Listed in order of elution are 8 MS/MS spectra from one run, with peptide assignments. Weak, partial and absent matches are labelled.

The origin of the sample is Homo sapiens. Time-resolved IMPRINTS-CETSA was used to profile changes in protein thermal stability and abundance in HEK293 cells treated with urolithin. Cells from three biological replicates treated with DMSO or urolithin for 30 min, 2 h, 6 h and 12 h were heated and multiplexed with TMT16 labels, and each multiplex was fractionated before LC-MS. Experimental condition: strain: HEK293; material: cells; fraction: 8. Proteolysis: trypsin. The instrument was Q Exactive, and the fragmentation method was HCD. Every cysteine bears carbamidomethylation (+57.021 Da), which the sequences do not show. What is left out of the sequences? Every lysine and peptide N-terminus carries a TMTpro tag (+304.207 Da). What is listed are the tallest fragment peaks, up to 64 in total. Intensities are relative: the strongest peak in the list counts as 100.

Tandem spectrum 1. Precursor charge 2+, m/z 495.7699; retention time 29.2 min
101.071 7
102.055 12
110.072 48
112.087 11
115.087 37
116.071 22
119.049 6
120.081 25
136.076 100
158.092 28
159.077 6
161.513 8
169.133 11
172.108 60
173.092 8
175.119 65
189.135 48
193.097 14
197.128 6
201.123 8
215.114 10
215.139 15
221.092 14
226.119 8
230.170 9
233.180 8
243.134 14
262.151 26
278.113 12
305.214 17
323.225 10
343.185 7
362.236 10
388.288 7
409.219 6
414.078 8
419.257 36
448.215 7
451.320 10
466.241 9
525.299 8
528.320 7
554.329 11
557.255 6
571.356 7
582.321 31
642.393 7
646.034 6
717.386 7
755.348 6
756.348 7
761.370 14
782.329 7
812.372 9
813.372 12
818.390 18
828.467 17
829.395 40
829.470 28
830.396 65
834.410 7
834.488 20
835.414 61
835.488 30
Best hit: unassigned

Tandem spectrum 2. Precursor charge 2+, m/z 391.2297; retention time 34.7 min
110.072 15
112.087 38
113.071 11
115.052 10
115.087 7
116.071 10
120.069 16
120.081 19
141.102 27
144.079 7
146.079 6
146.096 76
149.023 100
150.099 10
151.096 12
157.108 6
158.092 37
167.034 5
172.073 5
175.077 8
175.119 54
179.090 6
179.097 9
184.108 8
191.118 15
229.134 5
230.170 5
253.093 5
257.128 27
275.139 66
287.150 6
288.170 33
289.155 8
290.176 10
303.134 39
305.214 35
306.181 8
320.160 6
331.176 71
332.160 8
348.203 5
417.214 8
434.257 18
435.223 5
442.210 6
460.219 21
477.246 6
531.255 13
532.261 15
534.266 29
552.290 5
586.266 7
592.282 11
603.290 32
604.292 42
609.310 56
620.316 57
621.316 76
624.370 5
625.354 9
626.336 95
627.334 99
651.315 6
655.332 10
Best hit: unassigned

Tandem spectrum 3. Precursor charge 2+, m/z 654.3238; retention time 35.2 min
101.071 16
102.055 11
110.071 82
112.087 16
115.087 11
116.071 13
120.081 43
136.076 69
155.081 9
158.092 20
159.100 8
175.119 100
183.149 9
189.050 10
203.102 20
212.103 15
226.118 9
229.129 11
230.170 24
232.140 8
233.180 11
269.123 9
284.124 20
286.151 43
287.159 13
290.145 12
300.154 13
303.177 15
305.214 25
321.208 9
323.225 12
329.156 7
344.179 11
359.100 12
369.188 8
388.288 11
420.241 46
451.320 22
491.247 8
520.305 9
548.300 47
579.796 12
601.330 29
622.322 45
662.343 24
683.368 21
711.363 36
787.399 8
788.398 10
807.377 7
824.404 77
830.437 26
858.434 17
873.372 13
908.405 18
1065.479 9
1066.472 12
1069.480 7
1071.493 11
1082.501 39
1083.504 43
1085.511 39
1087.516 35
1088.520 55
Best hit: DQYFM[Oxidation]QR, 0.85
Precursor mass error: +2.3 ppm
Assigned peaks:
101.071 16 imm. Q
102.055 11 unknown
110.071 82 unknown
112.087 16 imm. R-NH3
115.087 11 unknown
116.071 13 unknown
120.081 43 imm. F
136.076 69 imm. Y
155.081 9 unknown
158.092 20 y1-NH3
159.100 8 unknown
175.119 100 y1
183.149 9 unknown
189.050 10 unknown
203.102 20 unknown
212.103 15 unknown
226.118 9 unknown
229.129 11 unknown
230.170 24 unknown
232.140 8 unknown
233.180 11 unknown
269.123 9 unknown
284.124 20 unknown
286.151 43 y2-NH3
287.159 13 unknown
290.145 12 unknown
300.154 13 unknown
303.177 15 y2
305.214 25 whole tag
321.208 9 unknown
323.225 12 unknown
329.156 7 unknown
344.179 11 unknown
359.100 12 unknown
369.188 8 unknown
388.288 11 unknown
420.241 46 b1
451.320 22 unknown
491.247 8 unknown
520.305 9 a2
548.300 47 b2
579.796 12 unknown
601.330 29 unknown
622.322 45 parent-CH4SO++
662.343 24 unknown
683.368 21 a3
711.363 36 b3
787.399 8 unknown
788.398 10 unknown
807.377 7 unknown
824.404 77 y6-CH4SO
830.437 26 a4
858.434 17 b4
873.372 13 unknown
908.405 18 unknown
1065.479 9 unknown
1066.472 12 unknown
1069.480 7 unknown
1071.493 11 unknown
1082.501 39 unknown
1083.504 43 unknown
1085.511 39 unknown
1087.516 35 unknown
1088.520 55 unknown

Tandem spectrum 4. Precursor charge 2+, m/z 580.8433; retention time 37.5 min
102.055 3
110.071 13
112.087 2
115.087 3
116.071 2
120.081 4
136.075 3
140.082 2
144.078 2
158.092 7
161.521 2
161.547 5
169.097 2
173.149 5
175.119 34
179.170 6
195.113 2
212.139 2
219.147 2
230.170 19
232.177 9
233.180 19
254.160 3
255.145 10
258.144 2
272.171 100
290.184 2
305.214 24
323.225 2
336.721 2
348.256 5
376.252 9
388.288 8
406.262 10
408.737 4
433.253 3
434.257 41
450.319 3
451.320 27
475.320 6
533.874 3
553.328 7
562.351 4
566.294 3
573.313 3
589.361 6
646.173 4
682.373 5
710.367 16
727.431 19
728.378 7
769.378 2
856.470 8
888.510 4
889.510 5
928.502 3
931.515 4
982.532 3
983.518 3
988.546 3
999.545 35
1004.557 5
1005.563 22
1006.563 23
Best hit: not identified

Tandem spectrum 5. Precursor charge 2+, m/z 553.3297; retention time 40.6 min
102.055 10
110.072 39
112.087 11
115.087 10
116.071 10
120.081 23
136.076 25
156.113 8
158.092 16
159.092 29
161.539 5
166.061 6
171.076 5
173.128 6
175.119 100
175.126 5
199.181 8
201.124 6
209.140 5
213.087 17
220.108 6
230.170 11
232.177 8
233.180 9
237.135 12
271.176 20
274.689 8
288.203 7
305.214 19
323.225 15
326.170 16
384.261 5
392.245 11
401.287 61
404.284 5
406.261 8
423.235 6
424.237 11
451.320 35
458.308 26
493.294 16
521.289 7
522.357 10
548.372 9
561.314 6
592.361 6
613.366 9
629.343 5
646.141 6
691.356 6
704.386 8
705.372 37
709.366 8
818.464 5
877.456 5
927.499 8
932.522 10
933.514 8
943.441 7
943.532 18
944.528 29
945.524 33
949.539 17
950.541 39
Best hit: STPDLLR, 0.60
Assigned peaks:
102.055 10 unknown
110.072 39 unknown
112.087 11 imm. R-NH3
115.087 10 unknown
116.071 10 unknown
120.081 23 unknown
136.076 25 unknown
156.113 8 unknown
158.092 16 y1-NH3
159.092 29 unknown
161.539 5 unknown
166.061 6 unknown
171.076 5 unknown
173.128 6 unknown
175.119 100 y1
175.126 5 unknown
199.181 8 unknown
201.124 6 unknown
209.140 5 unknown
213.087 17 unknown
220.108 6 unknown
230.170 11 unknown
232.177 8 unknown
233.180 9 unknown
237.135 12 unknown
271.176 20 y2-NH3
274.689 8 unknown
288.203 7 y2
305.214 19 whole tag
323.225 15 unknown
326.170 16 internal PDL
384.261 5 y3-NH3
392.245 11 b1
401.287 61 y3
404.284 5 unknown
406.261 8 unknown
423.235 6 unknown
424.237 11 unknown
451.320 35 unknown
458.308 26 unknown
493.294 16 b2
521.289 7 unknown
522.357 10 unknown
548.372 9 unknown
561.314 6 unknown
592.361 6 unknown
613.366 9 y5
629.343 5 unknown
646.141 6 unknown
691.356 6 unknown
704.386 8 unknown
705.372 37 b4
709.366 8 unknown
818.464 5 b5
877.456 5 unknown
927.499 8 unknown
932.522 10 unknown
933.514 8 unknown
943.441 7 unknown
943.532 18 unknown
944.528 29 unknown
945.524 33 unknown
949.539 17 unknown
950.541 39 unknown

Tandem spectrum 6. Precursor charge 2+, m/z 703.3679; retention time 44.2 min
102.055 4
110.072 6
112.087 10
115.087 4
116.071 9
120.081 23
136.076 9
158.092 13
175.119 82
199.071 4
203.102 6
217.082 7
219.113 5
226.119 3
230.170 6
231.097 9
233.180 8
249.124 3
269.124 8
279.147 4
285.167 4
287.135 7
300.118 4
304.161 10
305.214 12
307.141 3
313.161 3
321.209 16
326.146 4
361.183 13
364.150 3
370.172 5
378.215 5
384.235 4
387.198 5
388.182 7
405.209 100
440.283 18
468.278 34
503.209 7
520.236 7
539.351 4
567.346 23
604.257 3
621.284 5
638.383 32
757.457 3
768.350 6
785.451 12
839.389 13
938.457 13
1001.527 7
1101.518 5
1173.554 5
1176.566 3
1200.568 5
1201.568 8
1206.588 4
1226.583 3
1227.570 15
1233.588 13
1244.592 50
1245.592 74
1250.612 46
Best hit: no confident match

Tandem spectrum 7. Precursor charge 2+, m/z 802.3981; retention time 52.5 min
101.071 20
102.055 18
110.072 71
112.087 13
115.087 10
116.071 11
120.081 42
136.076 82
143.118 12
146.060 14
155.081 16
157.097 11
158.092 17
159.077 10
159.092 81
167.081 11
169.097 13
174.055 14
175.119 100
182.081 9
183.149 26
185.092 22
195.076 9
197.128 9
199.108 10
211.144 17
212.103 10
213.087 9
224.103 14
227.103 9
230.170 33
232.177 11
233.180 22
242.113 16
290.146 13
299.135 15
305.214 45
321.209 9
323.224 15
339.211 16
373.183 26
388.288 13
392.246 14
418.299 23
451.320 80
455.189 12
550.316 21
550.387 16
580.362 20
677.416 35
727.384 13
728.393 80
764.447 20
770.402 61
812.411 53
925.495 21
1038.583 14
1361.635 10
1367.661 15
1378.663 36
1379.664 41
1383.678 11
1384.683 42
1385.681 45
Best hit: SGTFDLLEM[Oxidation]DR, 0.75
Assigned peaks:
101.071 20 unknown
102.055 18 imm. E
110.072 71 unknown
112.087 13 imm. R-NH3
115.087 10 unknown
116.071 11 unknown
120.081 42 imm. F
136.076 82 unknown
143.118 12 unknown
146.060 14 unknown
155.081 16 unknown
157.097 11 unknown
158.092 17 y1-NH3
159.077 10 unknown
159.092 81 unknown
167.081 11 unknown
169.097 13 unknown
174.055 14 unknown
175.119 100 y1
182.081 9 unknown
183.149 26 unknown
185.092 22 unknown
195.076 9 unknown
197.128 9 unknown
199.108 10 unknown
211.144 17 unknown
212.103 10 unknown
213.087 9 unknown
224.103 14 unknown
227.103 9 unknown
230.170 33 unknown
232.177 11 unknown
233.180 22 unknown
242.113 16 unknown
290.146 13 y2
299.135 15 unknown
305.214 45 whole tag
321.209 9 unknown
323.224 15 unknown
339.211 16 unknown
373.183 26 y3-CH4SO
388.288 13 unknown
392.246 14 b1
418.299 23 unknown
451.320 80 unknown
455.189 12 unknown
550.316 21 b3
550.387 16 unknown
580.362 20 unknown
677.416 35 unknown
727.384 13 unknown
728.393 80 y6-CH4SO
764.447 20 unknown
770.402 61 parent-CH4SO++
812.411 53 b5
925.495 21 b6
1038.583 14 b7
1361.635 10 unknown
1367.661 15 unknown
1378.663 36 unknown
1379.664 41 unknown
1383.678 11 unknown
1384.683 42 unknown
1385.681 45 unknown

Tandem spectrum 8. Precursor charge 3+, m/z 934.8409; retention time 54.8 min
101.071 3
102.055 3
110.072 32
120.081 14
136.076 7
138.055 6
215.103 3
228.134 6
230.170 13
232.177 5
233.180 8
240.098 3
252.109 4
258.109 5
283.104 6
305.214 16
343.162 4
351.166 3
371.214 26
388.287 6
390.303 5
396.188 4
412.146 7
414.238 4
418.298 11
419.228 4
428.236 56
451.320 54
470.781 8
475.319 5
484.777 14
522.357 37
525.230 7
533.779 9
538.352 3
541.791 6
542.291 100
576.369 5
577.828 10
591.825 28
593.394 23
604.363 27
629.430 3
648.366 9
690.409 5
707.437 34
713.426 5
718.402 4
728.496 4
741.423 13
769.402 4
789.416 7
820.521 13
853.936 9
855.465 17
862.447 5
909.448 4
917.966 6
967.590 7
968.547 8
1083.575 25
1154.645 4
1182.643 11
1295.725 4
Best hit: unidentified